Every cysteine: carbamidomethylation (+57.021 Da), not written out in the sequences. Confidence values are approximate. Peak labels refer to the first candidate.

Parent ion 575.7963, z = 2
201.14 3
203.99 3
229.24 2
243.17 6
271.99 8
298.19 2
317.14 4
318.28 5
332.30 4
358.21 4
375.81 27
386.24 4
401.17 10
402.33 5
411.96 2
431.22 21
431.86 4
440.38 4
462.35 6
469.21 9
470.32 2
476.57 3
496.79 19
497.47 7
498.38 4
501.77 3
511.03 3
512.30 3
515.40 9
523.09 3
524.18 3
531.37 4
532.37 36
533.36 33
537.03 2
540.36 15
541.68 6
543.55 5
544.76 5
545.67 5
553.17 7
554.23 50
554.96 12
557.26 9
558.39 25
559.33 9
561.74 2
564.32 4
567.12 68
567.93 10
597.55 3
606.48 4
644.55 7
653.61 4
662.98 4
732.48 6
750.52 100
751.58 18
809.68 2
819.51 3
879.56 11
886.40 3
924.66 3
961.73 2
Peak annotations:
271.99 b2
332.30 y3
375.81 y7^2+
401.17 b3
431.22 y8-18^2+
469.21 y4
496.79 y9^2+
540.36 y5
567.12 p-18^2+
750.52 y7
751.58 y7 isotope
819.51 b7
879.56 y8
First choice: (carb)-DIEPIAHQGK [moderate, 75%]; or another sequence or form [very weak, 25%]
Observed mass: 1149.578 Da

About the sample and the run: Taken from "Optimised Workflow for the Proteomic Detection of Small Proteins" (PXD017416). The sample under study is from Bacillus subtilis subsp. subtilis str. 168. Sample details: strain: 168 trp+; material: cells; extract: Lys-C digest; method: LTQ Orbitrap Elite, CID. The data were collected using CID fragmentation. Fragment tolerance: 0.5 m/z.